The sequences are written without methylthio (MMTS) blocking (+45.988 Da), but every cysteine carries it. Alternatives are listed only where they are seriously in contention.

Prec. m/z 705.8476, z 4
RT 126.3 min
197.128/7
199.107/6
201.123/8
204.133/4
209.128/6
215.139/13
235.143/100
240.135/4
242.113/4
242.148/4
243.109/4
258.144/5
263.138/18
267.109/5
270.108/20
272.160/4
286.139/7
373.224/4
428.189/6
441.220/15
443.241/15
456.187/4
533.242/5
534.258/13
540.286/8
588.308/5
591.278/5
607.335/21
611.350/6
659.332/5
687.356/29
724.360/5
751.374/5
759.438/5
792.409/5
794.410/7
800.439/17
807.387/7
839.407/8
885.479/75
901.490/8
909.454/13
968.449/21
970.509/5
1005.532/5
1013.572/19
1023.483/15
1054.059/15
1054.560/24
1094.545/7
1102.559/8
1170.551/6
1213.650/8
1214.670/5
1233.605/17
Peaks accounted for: y(5) 588.308, y(8) 885.479, y(8)²⁺ 443.241, y(9) 1013.572, y(18)²⁺ 1005.532, y(19)²⁺ 1054.059, b(2) 263.138, b(18)²⁺ 968.449, a(2) 235.143, int. TI-H2O 197.128, int. PT 199.107, int. TV 201.123, int. TI 215.139, int. GSP 242.113, y(19)²⁺ 13C 1054.560
Rank 1: YVGCTGSPAGSHTIMWLKPTVNEVAR
Match confidence: 60%

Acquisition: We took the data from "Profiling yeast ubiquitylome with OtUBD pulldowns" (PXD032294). organism=Saccharomyces cerevisiae. The sample: material: whole cell lysate, affinity pulldown eluate; medium: YPD; time: mid-exponential phase. Proteins were subjected to digestion with trypsin. MS/MS acquired on Q Exactive.